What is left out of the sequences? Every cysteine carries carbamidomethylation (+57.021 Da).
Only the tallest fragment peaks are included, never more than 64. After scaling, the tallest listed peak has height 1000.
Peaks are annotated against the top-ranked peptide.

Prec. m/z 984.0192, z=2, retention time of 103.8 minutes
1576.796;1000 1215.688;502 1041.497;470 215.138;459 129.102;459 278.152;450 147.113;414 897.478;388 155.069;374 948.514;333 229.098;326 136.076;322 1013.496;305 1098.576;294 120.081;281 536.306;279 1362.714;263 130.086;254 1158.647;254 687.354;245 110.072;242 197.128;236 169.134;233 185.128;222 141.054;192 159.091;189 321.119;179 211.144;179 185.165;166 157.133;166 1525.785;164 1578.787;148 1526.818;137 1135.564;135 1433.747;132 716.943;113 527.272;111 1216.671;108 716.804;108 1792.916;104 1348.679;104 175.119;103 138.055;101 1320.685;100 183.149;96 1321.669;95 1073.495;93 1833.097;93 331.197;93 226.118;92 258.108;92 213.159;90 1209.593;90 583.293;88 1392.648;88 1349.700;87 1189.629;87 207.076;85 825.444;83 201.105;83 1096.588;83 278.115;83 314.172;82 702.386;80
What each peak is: y1 +K (147.113), y2 +M (278.152), y8 (948.514), y10 +PL (1158.647), y11 +G (1215.688), y13 +YF (1525.785), b2 +LA (185.128), b3 +E (314.172), b14 (1576.796), y1-H2O (129.102), y1-NH3 (130.086), b10-H2O (1098.576), a2 (157.133), imm F (120.081), imm Y (136.076)
Possible peptides:
1. LAEQYFGPLPPLIDIMK with a sodium ion in place of a proton (+21.982 Da); the site is not settled 90%

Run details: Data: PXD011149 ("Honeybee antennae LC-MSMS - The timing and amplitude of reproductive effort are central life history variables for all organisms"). In terms of species, the sample is from Apis mellifera. The proteins were cleaved with trypsin. Which instrument? Q Exactive.